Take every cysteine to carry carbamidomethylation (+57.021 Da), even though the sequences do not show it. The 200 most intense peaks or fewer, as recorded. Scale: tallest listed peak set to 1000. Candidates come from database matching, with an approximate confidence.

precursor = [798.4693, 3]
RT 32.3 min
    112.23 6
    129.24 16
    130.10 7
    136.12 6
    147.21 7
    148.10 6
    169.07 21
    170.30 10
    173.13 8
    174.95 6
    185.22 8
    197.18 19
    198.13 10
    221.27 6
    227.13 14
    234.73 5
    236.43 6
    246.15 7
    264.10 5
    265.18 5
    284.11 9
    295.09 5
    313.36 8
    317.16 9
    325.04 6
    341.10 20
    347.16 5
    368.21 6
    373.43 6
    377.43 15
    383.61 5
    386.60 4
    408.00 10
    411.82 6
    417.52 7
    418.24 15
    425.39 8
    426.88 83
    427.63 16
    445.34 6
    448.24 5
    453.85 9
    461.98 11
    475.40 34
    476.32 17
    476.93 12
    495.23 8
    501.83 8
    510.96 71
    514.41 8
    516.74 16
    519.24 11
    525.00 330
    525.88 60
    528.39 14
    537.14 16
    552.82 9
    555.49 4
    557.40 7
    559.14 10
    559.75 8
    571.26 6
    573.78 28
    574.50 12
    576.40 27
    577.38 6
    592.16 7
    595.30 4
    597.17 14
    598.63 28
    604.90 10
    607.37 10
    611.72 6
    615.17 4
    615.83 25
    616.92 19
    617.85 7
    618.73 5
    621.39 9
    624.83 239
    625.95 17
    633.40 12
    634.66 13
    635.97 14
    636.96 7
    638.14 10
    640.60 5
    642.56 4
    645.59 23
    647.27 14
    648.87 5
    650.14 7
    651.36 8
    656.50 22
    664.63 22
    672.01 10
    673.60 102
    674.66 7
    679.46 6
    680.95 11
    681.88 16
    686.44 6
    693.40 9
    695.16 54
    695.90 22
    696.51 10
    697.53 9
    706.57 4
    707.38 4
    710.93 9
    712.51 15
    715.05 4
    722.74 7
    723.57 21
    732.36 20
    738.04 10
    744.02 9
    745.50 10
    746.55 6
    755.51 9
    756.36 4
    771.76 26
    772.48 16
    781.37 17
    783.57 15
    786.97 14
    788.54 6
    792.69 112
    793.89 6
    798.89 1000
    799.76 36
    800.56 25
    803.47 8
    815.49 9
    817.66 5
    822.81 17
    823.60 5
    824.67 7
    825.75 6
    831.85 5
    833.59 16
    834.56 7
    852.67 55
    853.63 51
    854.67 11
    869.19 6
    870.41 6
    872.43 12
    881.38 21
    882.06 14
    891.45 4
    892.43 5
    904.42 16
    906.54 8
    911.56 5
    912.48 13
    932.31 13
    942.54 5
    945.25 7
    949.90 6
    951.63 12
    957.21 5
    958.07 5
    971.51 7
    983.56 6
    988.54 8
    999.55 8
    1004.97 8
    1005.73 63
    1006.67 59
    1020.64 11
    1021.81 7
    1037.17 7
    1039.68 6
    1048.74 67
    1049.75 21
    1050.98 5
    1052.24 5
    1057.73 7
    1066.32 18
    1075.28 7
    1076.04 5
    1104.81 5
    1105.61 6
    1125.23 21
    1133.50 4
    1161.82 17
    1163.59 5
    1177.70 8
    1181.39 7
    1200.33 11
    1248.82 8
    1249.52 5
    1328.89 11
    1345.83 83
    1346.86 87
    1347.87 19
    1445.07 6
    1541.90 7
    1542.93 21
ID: SRVGKKPVPVPSGVTATVTGQTVK
Conf.: 99%
Modified residues: none
Molecular formula: C105H185N31O32
Theoretical neutral mass: 2392.3802 Da
Intensity explained: 34%
Backbone bonds with an ion: 12 of 23
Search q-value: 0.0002
Organism: Methylorubrum extorquens
Precursor neutral mass: 2392.386 Da
Residues whose order the peaks leave open: S1-K5, P7-V8, P9-V10, G13-V14, T17-V18, T19-G20, Q21-V23
Fragment assignments:
* 129.24 = y1-H2O
* 147.21 = y1
* 426.88 = b8++
* 475.40 = y4
* 514.41 = y5-H2O
* 525.00 = b10++
* 528.39 = b5
* 573.78 = b11++
* 624.83 = y13++
* 633.40 = y6
* 656.50 = b6
* 673.60 = y14++
* 695.16 = b14++
* 745.50 = b15++
* 792.69 = parent-H2O+++
* 833.59 = y8
* 834.56 = y8 isotope
* 852.67 = b8
* 1005.73 = y10
* 1048.74 = b10
* 1049.75 = b10 isotope
* 1161.82 = y12
* 1248.82 = y13
* 1345.83 = y14
* 1346.86 = y14 isotope
* 1541.90 = y16

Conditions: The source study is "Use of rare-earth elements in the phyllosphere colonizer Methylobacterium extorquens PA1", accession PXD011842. The sample was prepared from Methylorubrum extorquens PA1. Sample details: strain: PA1; material: bacterial cells. For digestion, trypsin was used. Acquired on Orbitrap Fusion with HCD. Fragment tolerance: 0.5 m/z.